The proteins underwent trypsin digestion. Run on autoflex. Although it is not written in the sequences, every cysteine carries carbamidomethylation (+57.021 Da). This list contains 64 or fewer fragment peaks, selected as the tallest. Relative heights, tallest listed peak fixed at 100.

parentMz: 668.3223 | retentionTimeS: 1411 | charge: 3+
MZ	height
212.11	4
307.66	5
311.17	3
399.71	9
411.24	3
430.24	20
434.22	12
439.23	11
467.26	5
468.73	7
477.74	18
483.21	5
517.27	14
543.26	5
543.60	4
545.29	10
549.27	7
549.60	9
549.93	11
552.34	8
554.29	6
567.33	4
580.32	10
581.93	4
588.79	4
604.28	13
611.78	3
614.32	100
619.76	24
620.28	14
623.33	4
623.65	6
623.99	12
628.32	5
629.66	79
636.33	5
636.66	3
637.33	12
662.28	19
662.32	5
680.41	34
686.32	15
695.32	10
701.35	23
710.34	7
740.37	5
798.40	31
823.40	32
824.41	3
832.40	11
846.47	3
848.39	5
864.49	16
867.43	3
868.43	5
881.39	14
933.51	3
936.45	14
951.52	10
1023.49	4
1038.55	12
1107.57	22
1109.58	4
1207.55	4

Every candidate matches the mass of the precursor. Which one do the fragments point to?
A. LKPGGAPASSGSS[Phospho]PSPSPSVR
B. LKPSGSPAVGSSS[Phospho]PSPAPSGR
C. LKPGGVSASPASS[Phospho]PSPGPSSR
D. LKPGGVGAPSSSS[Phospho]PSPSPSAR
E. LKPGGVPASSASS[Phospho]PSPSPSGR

D, sequence LKPGGVGAPSSSS[Phospho]PSPSPSAR. Matched b and y ions stand at 1 for A, 2 for B, 2 for C, 16 for D and 2 for E.

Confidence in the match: almost certain
Peak annotations: y4+ (430.24) | y5+ (517.27) | y6+ (614.32) | y6++ (307.66) | y7+ (701.35) | y8+ (798.40) | y8++ (399.71) | y9++ (483.21) | y13++ (662.28) | y19++ (881.39) | b6+ (552.34) | b8+ (680.41) | b10+ (864.49) | b11+ (951.52) | b12+ (1038.55) | b15++ (695.32) | y9-H3PO4+ (867.43) | y9-H3PO4++ (434.22) | y10-H3PO4++ (477.74) | y19-H3PO4++ (832.40) | b10-H2O+ (846.47) | b11-H2O+ (933.51) | b11-H2O++ (467.26) | b13-H3PO4+ (1107.57) | b13-H3PO4++ (554.29) | b15-H2O++ (686.32) | precursor-H2O+++ (662.32) | internal PGGV (311.17) | internal PGGVGA (439.23)